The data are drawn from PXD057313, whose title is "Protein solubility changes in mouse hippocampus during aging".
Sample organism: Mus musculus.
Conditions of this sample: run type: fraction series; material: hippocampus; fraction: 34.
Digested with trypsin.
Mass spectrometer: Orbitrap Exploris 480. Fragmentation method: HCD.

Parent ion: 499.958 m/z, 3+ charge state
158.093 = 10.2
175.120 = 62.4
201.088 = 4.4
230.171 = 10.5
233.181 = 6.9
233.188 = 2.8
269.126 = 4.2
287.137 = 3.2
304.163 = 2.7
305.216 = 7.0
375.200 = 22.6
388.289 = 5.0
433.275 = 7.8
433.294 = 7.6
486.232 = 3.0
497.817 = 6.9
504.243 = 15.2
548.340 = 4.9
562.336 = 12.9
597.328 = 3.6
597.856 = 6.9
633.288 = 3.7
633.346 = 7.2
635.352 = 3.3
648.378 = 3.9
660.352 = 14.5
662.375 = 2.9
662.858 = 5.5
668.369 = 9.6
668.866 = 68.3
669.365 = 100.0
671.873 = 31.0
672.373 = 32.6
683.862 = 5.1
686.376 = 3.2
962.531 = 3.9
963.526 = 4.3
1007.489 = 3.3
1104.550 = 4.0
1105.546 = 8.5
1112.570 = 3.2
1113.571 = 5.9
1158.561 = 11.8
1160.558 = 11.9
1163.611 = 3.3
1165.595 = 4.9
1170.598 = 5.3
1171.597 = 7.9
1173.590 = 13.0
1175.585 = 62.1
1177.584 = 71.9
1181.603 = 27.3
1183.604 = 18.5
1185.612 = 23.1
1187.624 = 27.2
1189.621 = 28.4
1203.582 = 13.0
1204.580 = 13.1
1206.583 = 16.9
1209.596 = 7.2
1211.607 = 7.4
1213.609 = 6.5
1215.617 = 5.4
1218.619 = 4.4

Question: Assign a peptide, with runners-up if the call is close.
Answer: [TMTpro]-QK[TMTpro]EEAER
Reliability: 99%
Close rivals: n/a

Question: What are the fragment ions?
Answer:
y1	175.12
y2	304.16
y3	375.20
y4	504.24
y5	633.29
b1	433.28
b2++	433.29
b3++	497.82
b4++	562.34
b5++	597.86
b6++	662.38
y1-NH3	158.09
y2-NH3	287.14
y4-H2O	486.23
tag ion	305.22

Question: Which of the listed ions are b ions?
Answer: b1, b2, b3, b4, b5 and b6.

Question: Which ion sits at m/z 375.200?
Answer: It is y3 at m/z 375.200: the last 3 residues (AER), charge 1+.

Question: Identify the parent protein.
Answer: Plectin (Plec, Q9QXS1), residues 1810 to 1816.

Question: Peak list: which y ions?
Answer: y1, y2, y3, y4 and y5.